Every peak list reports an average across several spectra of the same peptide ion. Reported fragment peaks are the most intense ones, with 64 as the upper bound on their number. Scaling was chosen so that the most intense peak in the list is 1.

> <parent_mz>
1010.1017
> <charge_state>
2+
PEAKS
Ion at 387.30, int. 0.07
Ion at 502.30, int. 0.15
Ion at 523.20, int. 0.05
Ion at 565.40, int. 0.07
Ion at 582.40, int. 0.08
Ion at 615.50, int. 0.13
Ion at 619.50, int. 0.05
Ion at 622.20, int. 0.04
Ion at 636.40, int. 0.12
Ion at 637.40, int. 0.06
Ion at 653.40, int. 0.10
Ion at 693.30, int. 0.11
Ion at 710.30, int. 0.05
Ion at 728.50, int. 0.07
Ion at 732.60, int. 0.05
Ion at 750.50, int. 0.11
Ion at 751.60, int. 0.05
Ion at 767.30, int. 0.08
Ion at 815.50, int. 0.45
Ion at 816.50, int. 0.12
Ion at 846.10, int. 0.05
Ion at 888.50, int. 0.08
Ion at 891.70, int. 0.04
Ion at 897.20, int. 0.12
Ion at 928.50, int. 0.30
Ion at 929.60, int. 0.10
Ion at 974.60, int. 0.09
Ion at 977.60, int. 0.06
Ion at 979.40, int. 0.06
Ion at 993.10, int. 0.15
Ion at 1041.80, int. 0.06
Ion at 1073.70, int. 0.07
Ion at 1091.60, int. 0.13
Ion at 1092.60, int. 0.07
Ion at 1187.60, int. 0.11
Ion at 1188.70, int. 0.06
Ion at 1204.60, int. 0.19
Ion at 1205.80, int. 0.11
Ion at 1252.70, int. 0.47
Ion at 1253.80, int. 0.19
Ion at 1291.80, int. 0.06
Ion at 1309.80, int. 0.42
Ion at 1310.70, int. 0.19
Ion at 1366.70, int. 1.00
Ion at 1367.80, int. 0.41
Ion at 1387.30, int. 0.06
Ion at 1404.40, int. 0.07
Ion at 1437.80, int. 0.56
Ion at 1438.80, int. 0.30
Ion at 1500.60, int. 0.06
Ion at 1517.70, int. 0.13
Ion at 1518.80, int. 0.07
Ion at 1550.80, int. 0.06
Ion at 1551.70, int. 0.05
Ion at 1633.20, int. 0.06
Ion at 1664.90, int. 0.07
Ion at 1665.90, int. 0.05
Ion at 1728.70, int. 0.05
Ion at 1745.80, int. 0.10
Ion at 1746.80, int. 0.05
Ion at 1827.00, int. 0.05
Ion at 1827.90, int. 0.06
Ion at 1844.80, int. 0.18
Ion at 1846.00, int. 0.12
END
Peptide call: ILQNLAGGPNIISLLDIVR
ID confidence: firm
Chemical formula: C91H159N25O26 | Theoretical neutral mass: 2018.1888 Da | Explained intensity: 85% | Cleavages seen: 16 of 18
Fragment assignments: y3 (387.30), y4 (502.30), y5 (615.50), y6 (728.50), y7 (815.50), y8 (928.50), y9 (1041.80), y11 (1252.70), y12 (1309.80), y13 (1366.70), y14 (1437.80), y15 (1550.80), y16 (1664.90), y17^2 (897.20), b5 (582.40), b6 (653.40), b8 (767.30), b11 (1091.60), b12 (1204.60), b15 (1517.70), b17 (1745.80), b18 (1844.80), b5-NH3 (565.40), b6-NH3 (636.40), b7-NH3 (693.30), b8-NH3 (750.50), b11-H2O (1073.70), b12-NH3 (1187.60), b18-H2O (1827.00), b6-NH3 isotope (637.40), b8-NH3 isotope (751.60), y7 isotope (816.50), y8 isotope (929.60), b11 isotope (1092.60), b12-NH3 isotope (1188.70), y11 isotope (1253.80), y12 isotope (1310.70), y13 isotope (1367.80), y14 isotope (1438.80), b15 isotope (1518.80), y15 isotope (1551.70), y16 isotope (1665.90), b17 isotope (1746.80), b18 isotope (1846.00)

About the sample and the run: Origin (species): Schizosaccharomyces pombe. Fragmented by CID. The fragment scans are low resolution (about ±0.5 m/z).